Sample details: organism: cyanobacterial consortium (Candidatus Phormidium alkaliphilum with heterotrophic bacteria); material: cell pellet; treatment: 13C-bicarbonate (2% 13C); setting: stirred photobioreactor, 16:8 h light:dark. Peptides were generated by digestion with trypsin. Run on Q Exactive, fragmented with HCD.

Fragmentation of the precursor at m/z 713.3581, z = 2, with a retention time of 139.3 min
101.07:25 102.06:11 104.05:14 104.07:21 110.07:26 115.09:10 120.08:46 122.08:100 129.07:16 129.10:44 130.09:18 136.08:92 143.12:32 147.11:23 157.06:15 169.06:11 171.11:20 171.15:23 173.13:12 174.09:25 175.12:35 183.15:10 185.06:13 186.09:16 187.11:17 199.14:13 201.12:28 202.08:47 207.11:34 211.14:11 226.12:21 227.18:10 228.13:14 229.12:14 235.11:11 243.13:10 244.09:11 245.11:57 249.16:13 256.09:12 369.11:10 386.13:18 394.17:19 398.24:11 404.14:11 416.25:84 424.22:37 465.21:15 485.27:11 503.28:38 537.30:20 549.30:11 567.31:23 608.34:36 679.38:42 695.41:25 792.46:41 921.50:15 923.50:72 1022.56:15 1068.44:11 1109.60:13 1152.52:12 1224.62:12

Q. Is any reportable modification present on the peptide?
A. Negative.

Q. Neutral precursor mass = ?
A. With 1.00728 as the proton mass, (m/z − 1.00728) × 2 = 1424.702 Da.

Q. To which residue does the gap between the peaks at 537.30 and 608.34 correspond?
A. Taking the difference yields 71.04, in agreement with alanine (A), residue mass 71.04.

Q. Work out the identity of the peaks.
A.
- 147.11: y1
- 424.22: y4
- 537.30: y5
- 608.34: y6
- 679.38: y7
- 792.46: y8
- 923.50: y9
- 1022.56: y10
- 1109.60: y11
- 1224.62: y12
- 202.08: b2
- 404.14: b4
- 129.10: y1-H2O
- 130.09: y1-NH3
- 185.06: b2-NH3
- 386.13: b4-H2O
- 174.09: a2
- 228.13: internal-IGG
- 104.05: imm. M
- 136.08: imm. Y

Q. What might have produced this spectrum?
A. NSDSVMLAAIGGYK (0.99)

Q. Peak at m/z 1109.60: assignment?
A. The m/z 1109.60 peak is y11, meaning the last 11 residues (SVMLAAIGGYK), charge 1+.

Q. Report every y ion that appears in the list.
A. y1, y4, y5, y6, y7, y8, y9, y10, y11 and y12.

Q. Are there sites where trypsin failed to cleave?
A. Missed cleavages: none.

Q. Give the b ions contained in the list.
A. b2 and b4.